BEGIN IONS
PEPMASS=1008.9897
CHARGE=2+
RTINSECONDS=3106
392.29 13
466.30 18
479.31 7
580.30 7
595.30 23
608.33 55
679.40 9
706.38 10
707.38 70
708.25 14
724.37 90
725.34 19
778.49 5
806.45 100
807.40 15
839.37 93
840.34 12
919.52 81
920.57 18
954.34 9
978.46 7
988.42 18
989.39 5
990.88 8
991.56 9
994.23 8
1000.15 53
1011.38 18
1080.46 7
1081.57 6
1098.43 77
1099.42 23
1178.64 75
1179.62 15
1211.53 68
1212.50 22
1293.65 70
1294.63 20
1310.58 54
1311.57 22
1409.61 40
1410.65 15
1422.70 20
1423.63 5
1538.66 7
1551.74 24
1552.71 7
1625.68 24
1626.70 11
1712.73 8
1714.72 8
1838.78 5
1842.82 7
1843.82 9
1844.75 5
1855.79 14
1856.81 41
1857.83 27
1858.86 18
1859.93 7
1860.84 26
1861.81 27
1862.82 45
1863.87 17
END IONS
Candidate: [+304.2071]-SSEVVLSGDDEEYQR
How sure: 99%
Mods: a TMTpro tag on the N-terminus
Precursor mass error: +2.0 ppm
Intensity explained: 82%
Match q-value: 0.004
Protein match: Neuroblast differentiation-associated protein AHNAK (AHNAK, Q09666)
Position in protein: 109-123
Taxon: Homo sapiens
Peptide ends: one end was not made by the enzyme
Stretches of unproven order: none
Fragment ions: 392.29 [b(1)+], 466.30 [y(3)+], 479.31 [b(2)+], 580.30 [a(3)+], 595.30 [y(4)+], 608.33 [b(3)+], 679.40 [a(4)+], 706.38 [y(5)-H2O+], 707.38 [b(4)+], 708.25 [b(4)+ 13C], 724.37 [y(5)+], 725.34 [y(5)+ 13C], 778.49 [a(5)+], 806.45 [b(5)+], 807.40 [b(5)+ 13C], 839.37 [y(6)+], 840.34 [y(6)+ 13C], 919.52 [b(6)+], 920.57 [b(6)+ 13C], 954.34 [y(7)+], 1000.15 [precursor-H2O++], 1011.38 [y(8)+], 1080.46 [y(9)-H2O+], 1098.43 [y(9)+], 1099.42 [y(9)+ 13C], 1178.64 [b(9)+], 1179.62 [b(9)+ 13C], 1211.53 [y(10)+], 1212.50 [y(10)+ 13C], 1293.65 [b(10)+], 1294.63 [b(10)+ 13C], 1310.58 [y(11)+], 1311.57 [y(11)+ 13C], 1409.61 [y(12)+], 1410.65 [y(12)+ 13C], 1422.70 [b(11)+], 1423.63 [b(11)+ 13C], 1538.66 [y(13)+], 1551.74 [b(12)+], 1552.71 [b(12)+ 13C], 1625.68 [y(14)+], 1626.70 [y(14)+ 13C], 1714.72 [b(13)+], 1842.82 [b(14)+], 1843.82 [b(14)+ 13C]

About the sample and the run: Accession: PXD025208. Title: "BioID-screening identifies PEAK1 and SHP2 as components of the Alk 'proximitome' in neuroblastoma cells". Biological source: Homo sapiens. Proteolysis was carried out with trypsin. The mass spectrometer used was Orbitrap Fusion Lumos, with CID as the fragmentation method. Low-resolution MS/MS; allow 0.5 m/z on fragment masses.